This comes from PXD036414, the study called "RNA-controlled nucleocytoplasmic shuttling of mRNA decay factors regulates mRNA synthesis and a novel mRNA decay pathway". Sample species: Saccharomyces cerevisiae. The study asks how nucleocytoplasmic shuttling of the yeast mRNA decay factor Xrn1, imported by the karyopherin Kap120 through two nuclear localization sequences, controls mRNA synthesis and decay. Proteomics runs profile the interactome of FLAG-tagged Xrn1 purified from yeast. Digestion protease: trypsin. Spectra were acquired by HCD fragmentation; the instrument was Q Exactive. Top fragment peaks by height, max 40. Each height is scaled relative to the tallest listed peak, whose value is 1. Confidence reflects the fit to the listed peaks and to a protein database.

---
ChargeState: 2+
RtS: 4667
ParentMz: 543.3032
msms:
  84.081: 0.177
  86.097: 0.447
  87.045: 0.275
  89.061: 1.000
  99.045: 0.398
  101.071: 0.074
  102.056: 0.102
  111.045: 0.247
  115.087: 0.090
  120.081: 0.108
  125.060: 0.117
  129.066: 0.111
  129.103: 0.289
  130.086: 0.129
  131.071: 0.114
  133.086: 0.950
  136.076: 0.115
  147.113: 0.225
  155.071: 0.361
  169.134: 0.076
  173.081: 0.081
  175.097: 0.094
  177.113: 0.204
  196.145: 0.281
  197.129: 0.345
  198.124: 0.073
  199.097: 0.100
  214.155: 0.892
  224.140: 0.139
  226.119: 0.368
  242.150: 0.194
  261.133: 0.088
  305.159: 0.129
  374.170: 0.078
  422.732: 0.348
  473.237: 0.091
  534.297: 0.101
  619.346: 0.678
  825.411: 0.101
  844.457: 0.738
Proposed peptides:
1) QIPQPEFVK - very likely, 90%
PTMs: none; Elemental formula: C51H80N12O14; Taxon: Saccharomyces cerevisiae; Precursor neutral mass: 1084.592 Da
Fragment matches: 147.11 is y1, 619.35 is y5, 844.46 is y7, 422.73 is y7^2, 242.15 is b2, 129.10 is y1-H2O, 130.09 is y1-NH3, 224.14 is b2-H2O, 101.07 is a1, 214.16 is a2, 534.30 is precursor-H2O^2, 374.17 is int PEF, 473.24 is int PEFV, 84.08 is imm K-NH3, 86.10 is imm L/I, 102.06 is imm E, 120.08 is imm F